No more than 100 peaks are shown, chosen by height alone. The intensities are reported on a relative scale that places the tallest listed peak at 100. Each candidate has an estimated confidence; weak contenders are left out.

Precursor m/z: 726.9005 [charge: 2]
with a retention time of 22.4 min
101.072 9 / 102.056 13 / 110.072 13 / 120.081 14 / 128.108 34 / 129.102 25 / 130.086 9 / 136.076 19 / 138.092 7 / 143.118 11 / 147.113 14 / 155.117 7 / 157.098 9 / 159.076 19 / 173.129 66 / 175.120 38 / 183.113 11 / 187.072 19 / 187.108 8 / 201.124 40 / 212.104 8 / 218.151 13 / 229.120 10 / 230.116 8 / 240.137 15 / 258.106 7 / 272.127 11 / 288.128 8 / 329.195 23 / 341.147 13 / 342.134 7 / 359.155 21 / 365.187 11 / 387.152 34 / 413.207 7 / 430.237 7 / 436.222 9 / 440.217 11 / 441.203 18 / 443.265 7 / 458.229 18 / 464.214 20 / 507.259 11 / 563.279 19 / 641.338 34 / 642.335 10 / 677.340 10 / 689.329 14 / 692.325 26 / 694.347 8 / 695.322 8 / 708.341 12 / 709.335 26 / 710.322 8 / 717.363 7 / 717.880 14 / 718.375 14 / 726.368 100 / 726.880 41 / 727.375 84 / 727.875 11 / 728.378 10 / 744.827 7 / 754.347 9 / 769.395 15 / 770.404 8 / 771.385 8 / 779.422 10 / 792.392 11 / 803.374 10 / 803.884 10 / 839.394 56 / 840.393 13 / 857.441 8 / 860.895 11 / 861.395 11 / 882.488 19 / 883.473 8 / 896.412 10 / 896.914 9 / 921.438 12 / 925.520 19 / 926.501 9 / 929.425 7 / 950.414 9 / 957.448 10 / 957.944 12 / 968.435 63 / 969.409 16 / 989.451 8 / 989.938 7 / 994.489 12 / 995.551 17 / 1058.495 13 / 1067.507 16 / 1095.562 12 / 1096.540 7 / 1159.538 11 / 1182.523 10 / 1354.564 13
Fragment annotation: y1 +R at 175.120 | y4 +PSA at 430.237 | y6 +PN at 641.338 | y7 +Q at 769.395 | y8 +L at 882.488 | y9 +L at 995.551 | b2 +QT at 230.116 | b3 +E at 359.155 | b4 +V at 458.229 | y4-NH3 at 413.207 | b2-H2O at 212.104 | b3-H2O at 341.147 | b3-NH3 at 342.134 | b4-H2O at 440.217 | b4-NH3 at 441.203 | a1 at 101.072 | parent-H2O²⁺ at 717.880 | parent-NH3²⁺ at 718.375 | imm(E) at 102.056 | y7 M+1 at 770.404
Match: QTEVLLQPNPSAR
Probability correct: 99%
Mods: none | Elemental formula: C62H105N19O21 | Calculated mass: 1451.7732 Da | Bonds covered: 8 of 12 | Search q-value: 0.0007 | Protein: Endophilin-B2 (SH3GLB2, Q9NR46) | Location: 59-71 | Precursor neutral mass: 1451.786 Da | Order not fixed by the main ion series: Q1-T2, P8-N9, P10-A12
Looks chimeric with: VGDDVEFEVSSDR (2+, m/z 727.33): b2 at 157.098 | b3 at 272.127 | b4 at 387.152 | y4 at 464.214 | y5 at 563.279 | y6 at 692.325 | y7 at 839.394 | y8 at 968.435 | y9 at 1067.507 | y10 at 1182.523

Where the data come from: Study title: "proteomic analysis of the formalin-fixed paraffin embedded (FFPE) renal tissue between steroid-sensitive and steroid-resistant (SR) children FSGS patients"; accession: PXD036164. The sample derives from Homo sapiens. Enzyme: trypsin. Instrument: Q Exactive HF, HCD.